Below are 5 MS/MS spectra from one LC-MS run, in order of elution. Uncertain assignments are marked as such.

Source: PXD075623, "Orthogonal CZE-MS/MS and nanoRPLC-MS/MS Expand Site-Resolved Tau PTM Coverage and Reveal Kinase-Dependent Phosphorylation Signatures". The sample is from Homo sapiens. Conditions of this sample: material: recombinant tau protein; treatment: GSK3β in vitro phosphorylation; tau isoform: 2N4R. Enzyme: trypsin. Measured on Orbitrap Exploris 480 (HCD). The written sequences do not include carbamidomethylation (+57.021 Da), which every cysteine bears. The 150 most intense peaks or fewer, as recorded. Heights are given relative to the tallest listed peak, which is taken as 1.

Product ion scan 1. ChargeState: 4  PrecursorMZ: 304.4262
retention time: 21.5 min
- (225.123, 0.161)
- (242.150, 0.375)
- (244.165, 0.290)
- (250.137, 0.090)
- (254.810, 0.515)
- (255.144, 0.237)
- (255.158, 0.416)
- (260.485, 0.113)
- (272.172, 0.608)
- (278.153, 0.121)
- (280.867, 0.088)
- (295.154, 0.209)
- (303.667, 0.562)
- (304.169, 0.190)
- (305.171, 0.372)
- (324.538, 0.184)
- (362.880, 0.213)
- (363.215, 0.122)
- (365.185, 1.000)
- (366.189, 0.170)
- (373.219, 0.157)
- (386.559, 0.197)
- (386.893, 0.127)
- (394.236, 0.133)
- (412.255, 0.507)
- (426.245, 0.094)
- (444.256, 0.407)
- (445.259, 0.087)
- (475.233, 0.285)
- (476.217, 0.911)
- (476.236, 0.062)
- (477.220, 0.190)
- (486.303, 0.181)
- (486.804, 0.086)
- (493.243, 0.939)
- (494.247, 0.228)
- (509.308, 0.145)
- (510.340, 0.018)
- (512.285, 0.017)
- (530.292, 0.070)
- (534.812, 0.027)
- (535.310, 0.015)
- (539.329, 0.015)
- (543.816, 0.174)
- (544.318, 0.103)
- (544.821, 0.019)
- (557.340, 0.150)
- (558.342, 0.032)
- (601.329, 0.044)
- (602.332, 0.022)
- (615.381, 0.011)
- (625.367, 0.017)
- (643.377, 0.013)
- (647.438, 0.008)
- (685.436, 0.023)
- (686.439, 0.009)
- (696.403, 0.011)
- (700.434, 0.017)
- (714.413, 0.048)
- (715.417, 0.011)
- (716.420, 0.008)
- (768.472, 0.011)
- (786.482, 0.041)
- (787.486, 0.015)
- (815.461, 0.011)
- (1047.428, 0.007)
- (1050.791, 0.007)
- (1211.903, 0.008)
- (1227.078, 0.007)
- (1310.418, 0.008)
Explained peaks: y2 = 272.17, y3 = 373.22, y4 = 444.26, y5 = 557.34, y6 = 685.44, y7 = 786.48, y9++ = 486.30, y9+++ = 324.54, y10++ = 543.82, y10+++ = 362.88, y11+++ = 386.56, y4-H2O = 426.25, y5-H2O = 539.33, y7-H2O = 768.47, y10-H2O++ = 534.81, y10+++ isotope = 363.22, y11+++ isotope = 386.89, y4 isotope = 445.26, y9++ isotope = 486.80, y10-H2O++ isotope = 535.31, y10++ isotope = 544.32, y10++ 2nd isotope = 544.82, y5 isotope = 558.34, y6 isotope = 686.44, y7 isotope = 787.49
Suggested sequence: GADGKTKIATPR
Match confidence: 99%
Modified residues: none
Theoretical neutral mass: 1213.6779 Da
Mass error: -1.8 ppm
Explained intensity: 26%
Protein: Microtubule-associated protein tau (MAPT, P10636)

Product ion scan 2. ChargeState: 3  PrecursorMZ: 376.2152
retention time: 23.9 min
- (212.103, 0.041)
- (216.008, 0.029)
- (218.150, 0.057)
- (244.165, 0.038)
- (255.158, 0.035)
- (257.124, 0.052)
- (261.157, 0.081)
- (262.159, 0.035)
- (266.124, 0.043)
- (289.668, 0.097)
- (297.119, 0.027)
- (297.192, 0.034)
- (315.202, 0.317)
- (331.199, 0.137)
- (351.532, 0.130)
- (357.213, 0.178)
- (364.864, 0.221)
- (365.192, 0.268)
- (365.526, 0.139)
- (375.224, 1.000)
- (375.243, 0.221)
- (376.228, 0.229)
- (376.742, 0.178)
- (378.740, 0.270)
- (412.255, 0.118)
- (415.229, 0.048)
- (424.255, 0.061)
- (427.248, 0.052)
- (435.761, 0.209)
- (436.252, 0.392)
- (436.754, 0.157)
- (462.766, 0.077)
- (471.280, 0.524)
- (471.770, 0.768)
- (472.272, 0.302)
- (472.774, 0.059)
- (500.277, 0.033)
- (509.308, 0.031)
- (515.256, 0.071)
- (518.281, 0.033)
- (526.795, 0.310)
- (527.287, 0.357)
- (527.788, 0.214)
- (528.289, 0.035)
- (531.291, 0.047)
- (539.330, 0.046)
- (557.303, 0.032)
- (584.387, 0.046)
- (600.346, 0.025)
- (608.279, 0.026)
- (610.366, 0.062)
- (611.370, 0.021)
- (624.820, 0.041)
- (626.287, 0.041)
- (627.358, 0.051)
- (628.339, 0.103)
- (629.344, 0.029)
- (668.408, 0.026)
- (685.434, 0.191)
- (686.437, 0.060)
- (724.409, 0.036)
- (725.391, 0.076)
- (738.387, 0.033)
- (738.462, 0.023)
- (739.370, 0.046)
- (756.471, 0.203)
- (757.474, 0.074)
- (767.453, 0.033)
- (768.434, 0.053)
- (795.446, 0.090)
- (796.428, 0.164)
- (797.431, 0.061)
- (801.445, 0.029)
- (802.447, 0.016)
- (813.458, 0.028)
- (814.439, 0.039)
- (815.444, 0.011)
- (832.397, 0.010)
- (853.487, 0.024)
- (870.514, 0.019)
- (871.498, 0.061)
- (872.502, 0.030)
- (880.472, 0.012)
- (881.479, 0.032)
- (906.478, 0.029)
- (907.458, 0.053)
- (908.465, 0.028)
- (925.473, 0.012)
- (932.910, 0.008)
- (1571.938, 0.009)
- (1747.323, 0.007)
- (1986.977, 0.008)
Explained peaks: y2 = 218.15, y3 = 315.20, y5 = 584.39, y6 = 685.43, y7 = 756.47, y7++ = 378.74, y8 = 870.51, y8++ = 435.76, y9++ = 471.28, b3 = 257.12, y3-H2O = 297.19, y6-NH3 = 668.41, y7-H2O = 738.46, y8-NH3 = 853.49, y8-NH3++ = 427.25, y9-NH3++ = 462.77, y10-NH3++ = 526.80, y6 isotope = 686.44, y7 isotope = 757.47
Suggested sequence: GQANATRIPAK
Match confidence: 99%
Modified residues: none
Theoretical neutral mass: 1125.6255 Da
Mass error: -1.5 ppm
Explained intensity: 26%
Protein: Microtubule-associated protein tau (MAPT, P10636)

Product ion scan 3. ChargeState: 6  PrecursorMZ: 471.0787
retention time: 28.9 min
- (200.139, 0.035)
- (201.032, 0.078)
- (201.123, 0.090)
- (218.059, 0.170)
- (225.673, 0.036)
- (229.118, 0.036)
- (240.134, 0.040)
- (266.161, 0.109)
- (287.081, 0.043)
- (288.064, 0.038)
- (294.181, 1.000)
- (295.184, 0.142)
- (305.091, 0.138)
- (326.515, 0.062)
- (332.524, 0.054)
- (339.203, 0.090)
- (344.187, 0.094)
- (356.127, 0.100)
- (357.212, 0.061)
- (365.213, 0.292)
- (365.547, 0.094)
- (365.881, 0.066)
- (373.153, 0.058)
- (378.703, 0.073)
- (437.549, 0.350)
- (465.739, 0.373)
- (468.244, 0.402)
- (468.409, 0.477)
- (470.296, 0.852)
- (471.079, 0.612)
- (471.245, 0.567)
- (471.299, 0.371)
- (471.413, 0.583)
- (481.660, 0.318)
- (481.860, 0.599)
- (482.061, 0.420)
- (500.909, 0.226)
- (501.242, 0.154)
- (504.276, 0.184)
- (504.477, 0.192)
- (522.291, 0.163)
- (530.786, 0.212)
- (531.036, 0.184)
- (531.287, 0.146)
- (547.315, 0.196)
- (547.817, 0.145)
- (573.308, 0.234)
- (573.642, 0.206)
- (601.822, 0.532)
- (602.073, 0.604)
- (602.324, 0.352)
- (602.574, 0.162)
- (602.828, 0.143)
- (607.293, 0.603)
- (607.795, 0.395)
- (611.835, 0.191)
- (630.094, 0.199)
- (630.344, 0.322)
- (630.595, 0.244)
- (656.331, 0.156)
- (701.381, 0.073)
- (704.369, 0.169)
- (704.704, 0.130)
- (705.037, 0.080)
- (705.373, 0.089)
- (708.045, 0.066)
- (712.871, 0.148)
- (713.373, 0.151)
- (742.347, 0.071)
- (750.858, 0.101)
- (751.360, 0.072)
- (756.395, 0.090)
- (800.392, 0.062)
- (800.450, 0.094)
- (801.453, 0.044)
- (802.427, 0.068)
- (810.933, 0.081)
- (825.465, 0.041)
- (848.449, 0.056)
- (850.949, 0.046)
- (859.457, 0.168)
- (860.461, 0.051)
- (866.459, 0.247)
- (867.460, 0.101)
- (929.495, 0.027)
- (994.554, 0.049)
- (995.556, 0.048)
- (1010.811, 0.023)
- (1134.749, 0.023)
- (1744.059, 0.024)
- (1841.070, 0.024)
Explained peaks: y2 = 294.18, y4 = 522.29, y7 = 866.46, y8 = 994.55, y9++ = 547.32, y9+++ = 365.21, y10++ = 611.84, y15++ = 810.93, y16++ = 859.46, y16+++ = 573.31, b2 = 218.06, b3 = 305.09, b15++ = 750.86, b15+++ = 500.91, b16++ = 800.39, y4-H2O = 504.28, y7-H2O = 848.45, y16-NH3++ = 850.95, b3-H2O = 287.08, b15-NH3++ = 742.35, parent-NH3^6 = 468.24, parent^6 = 471.08, int EVK-H2O = 339.20, int EVK = 357.21, y2 isotope = 295.18, y9+++ isotope = 365.55, y9+++ 2nd isotope = 365.88, parent-NH3^6 isotope = 468.41, parent^6 isotope = 471.25, parent^6 2nd isotope = 471.41, b15+++ isotope = 501.24, y9++ isotope = 547.82, y16+++ isotope = 573.64, b15++ isotope = 751.36, y7 isotope = 867.46, y8 isotope = 995.56
Suggested sequence: CGSLGNIHHKPGGGQVEVKSEKLDFK
Match confidence: 90%
Modified residues: only the fixed ones
Theoretical neutral mass: 2820.4341 Da
Mass error: -2.0 ppm
Explained intensity: 43%
Protein: Microtubule-associated protein tau (MAPT, P10636)

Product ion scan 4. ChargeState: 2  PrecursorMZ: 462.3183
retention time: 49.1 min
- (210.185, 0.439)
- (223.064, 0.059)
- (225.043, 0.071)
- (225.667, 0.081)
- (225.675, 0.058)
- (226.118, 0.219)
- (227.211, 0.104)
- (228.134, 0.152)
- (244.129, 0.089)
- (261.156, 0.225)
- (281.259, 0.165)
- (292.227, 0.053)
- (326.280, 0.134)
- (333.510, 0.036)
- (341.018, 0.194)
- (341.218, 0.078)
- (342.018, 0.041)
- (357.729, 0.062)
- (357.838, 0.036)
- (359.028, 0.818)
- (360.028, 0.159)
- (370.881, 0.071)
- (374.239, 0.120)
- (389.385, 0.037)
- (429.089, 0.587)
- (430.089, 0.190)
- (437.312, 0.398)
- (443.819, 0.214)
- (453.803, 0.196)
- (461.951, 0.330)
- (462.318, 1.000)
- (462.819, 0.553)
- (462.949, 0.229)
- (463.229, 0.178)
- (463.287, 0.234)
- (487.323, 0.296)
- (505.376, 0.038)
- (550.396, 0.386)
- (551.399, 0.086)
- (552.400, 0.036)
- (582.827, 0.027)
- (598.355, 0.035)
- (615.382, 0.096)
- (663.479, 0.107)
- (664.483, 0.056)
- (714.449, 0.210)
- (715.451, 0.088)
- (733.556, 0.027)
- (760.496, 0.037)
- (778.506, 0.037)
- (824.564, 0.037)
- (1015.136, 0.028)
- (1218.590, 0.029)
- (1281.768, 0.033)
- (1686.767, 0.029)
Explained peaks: y3 = 374.24, y4 = 487.32, b4 = 437.31, b5 = 550.40, b7-NH3 = 760.50, parent-NH3++ = 453.80, parent++ = 462.32, int IVQ = 341.22, parent++ isotope = 462.82, b5 isotope = 551.40, b5 2nd isotope = 552.40
Suggested sequence: ILLPIVQK
Match confidence: 60%
Also possible: ILPLIVQK (5%); something unlisted (35%)

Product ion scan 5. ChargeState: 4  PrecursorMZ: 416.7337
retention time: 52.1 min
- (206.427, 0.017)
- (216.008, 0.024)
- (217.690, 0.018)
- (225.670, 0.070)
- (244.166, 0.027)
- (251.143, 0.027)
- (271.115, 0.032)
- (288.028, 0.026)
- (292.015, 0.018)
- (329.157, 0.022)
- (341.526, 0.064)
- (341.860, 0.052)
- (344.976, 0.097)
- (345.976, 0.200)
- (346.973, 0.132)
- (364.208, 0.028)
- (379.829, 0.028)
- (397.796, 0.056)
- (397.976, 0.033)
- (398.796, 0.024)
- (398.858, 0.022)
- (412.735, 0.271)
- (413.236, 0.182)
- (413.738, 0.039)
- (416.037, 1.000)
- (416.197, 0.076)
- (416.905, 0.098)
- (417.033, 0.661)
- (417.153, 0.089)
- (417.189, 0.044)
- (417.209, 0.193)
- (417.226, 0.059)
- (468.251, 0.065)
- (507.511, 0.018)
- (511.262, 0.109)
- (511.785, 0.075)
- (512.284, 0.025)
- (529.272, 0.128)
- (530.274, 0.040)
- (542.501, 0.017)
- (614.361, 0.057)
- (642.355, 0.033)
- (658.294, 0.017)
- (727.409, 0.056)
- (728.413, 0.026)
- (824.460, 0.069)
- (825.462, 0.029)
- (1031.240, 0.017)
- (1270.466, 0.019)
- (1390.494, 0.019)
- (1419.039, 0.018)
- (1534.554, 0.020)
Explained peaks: y2 = 244.17, y6 = 727.41, y6++ = 364.21, y7 = 824.46, y7++ = 412.74, y9++ = 511.79, y9+++ = 341.53, b5 = 529.27, b6 = 642.36, b5-H2O = 511.26, a6 = 614.36, y9+++ isotope = 341.86, y7++ isotope = 413.24, y7++ 2nd isotope = 413.74, y9++ isotope = 512.28, b5 isotope = 530.27, y6 isotope = 728.41, y7 isotope = 825.46
Suggested sequence: SRTPSLPTPPTREPK
Match confidence: 90%
Modified residues: none
Theoretical neutral mass: 1662.9053 Da
Mass error: +0.2 ppm
Explained intensity: 29%
Protein: Microtubule-associated protein tau (MAPT, P10636)